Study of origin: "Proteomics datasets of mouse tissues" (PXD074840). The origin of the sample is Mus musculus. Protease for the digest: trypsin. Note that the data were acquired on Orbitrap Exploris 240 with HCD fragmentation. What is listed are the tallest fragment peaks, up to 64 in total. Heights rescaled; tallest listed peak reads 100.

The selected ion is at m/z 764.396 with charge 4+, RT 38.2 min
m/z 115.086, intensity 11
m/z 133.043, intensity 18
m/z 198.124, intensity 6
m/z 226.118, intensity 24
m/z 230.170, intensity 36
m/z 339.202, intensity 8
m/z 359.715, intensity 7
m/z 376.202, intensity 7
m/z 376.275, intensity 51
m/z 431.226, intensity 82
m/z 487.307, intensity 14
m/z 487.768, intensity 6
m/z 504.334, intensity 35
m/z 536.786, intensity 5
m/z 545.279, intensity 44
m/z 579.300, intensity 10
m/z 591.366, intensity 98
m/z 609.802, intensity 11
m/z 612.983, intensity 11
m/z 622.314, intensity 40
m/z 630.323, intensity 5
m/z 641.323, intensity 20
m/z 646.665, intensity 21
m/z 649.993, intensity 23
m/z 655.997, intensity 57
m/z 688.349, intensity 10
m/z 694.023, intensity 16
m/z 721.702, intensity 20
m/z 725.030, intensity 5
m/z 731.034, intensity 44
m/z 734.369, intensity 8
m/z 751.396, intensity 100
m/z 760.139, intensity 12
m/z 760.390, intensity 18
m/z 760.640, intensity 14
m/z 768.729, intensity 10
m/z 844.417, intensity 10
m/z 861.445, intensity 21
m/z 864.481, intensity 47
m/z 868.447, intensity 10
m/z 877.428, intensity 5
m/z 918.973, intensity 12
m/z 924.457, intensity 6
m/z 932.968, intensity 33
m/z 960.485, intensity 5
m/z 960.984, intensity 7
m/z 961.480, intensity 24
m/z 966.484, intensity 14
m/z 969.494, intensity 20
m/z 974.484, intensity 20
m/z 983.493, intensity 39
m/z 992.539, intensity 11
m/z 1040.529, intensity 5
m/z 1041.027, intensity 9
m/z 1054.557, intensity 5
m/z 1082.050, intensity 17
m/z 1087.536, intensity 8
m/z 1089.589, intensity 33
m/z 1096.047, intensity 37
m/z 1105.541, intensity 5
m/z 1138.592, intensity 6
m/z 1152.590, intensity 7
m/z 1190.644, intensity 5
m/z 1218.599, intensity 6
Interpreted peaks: y1 +K(tmt) = 376.275, y2 +Q = 504.334, y3 +S = 591.366, y4 +C(cam) = 751.396, y4++ = 376.202, y5 +L = 864.481, y6 +Q = 992.539, y7 +P = 1089.589, y8 +T = 1190.644, y13++ = 1041.027, b5 = 861.445, b5++ = 431.226, b6++ +I = 487.768, b7++ +D = 545.279, b8 +E = 1218.599, b8++ = 609.802, b10++ +C(cam)K(tmt) = 868.447, b10+++ = 579.300, b11++ +E = 932.968, b11+++ = 622.314, b12++ +T = 983.493, b12+++ = 655.997, b13+++ +P = 688.349, b14++ +Q = 1096.047, b14+++ = 731.034, b15++ +L = 1152.590, b15+++ = 768.729, y2-NH3 = 487.307, y4-NH3 = 734.369, y7-NH3++ = 536.786, b3-NH3 = 630.323, b5-NH3 = 844.417, b11-NH3++ = 924.457, b12-H2O++ = 974.484, b14-NH3++ = 1087.536, prec-NH3++++ = 760.139, internal PQ-CO = 198.124, internal PQ = 226.118, internal PQL = 339.202, Imm-C(cam) = 133.043, cleaved tag = 230.170, prec-NH3++++ isotope = 760.390, prec-NH3++++ 2nd isotope = 760.640
First choice: (tmt)-RTC(cam)VDIDEC(cam)K(tmt)ETPQLC(cam)SQK(tmt) [firm, 99%]
Formula: C118[13C]12H219N32[15N]3O42S3
Theoretical neutral mass: 3053.5553 Da
Explained intensity: 81%
Backbone bonds with an ion: 13 of 18
From protein: Low-density lipoprotein receptor-related protein 2 (Lrp2, A2ARV4)
Taxon: Mus musculus
Residues whose order the peaks leave open: R1-D5, C9-K10